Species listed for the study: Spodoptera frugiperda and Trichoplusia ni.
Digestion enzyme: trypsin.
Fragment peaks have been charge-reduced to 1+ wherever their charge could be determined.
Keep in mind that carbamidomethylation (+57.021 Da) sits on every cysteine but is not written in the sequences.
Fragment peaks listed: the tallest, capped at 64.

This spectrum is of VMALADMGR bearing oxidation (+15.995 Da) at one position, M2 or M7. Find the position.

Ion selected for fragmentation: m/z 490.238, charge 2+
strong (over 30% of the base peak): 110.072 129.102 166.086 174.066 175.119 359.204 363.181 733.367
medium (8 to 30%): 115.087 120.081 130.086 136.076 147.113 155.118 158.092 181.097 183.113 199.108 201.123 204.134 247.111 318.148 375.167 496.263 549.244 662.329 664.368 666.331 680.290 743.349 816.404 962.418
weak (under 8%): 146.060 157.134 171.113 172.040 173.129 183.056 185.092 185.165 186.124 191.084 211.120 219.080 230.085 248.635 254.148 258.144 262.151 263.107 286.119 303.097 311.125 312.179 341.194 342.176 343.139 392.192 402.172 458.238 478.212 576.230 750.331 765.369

Assigned site M2: VM[Oxidation]ALADMGR. Supporting ion data: b2 at 247.111, y3 at 363.181 and y7 at 733.367. Fit: M2, not M7.

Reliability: high, 99%
Fragment annotation:
ion	m/z
y1-NH3	158.092
y1	175.119
b2-CH4SO	183.113
b2	247.111
b3-CH4SO	254.148
b3	318.148
y3	363.181
prec-CH4SO++	458.238
y4	478.212
y5	549.244
y6	662.329
y7	733.367
y8-CH4SO	816.404